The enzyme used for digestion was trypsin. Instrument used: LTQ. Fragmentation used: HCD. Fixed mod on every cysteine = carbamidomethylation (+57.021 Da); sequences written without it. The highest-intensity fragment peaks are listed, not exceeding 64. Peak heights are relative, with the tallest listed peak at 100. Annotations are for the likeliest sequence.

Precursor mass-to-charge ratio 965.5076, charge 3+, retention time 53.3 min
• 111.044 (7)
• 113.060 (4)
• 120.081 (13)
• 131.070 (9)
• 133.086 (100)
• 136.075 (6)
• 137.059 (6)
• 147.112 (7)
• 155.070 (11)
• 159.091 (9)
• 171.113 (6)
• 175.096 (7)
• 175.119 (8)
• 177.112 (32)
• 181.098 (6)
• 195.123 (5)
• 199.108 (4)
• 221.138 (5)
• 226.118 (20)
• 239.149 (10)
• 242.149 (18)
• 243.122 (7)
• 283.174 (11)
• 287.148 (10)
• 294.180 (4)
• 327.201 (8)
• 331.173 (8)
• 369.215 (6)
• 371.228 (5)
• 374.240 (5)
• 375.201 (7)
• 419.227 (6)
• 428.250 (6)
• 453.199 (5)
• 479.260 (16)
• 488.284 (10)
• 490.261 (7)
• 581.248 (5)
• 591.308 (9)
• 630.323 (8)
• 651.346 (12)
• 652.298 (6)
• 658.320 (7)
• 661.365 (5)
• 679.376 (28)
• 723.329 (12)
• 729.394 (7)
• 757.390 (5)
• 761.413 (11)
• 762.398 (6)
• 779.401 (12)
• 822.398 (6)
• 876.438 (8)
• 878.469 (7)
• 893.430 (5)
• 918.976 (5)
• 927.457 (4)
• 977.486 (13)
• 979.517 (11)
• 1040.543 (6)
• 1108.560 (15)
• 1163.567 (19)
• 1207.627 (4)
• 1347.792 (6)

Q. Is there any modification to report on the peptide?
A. None.

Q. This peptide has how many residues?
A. Residue count: 26.

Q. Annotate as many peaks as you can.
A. 147.112 (y1) | 374.240 (y3) | 488.284 (y4) | 651.346 (y5) | 779.401 (y6) | 878.469 (y7) | 979.517 (y8) | 490.261 (y8^2) | 1108.560 (y9) | 1207.627 (y10) | 918.976 (y16^2) | 242.149 (b2) | 658.320 (b6) | 757.390 (b7) | 927.457 (b9-18) | 1040.543 (b10-18) | 630.323 (a6) | 729.394 (a7) | 419.227 (int. TIGF) | 120.081 (imm F) | 136.075 (imm Y)

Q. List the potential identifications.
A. LQMGEVVSTIPTIGFNVETVQYNNIK
Match confidence: very strong
Not ruled out: -

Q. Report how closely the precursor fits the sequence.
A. Against the calculated m/z of 965.5038, the error is +3.9 ppm.

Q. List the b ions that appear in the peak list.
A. b2, b6 and b7.

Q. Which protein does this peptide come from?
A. ADP-ribosylation factor 3 (ARF3, P40940), residues 37 to 62; the same sequence is also encoded elsewhere (other genes: 1).

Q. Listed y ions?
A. y1, y3, y4, y5, y6, y7, y8, y9, y10 and y16.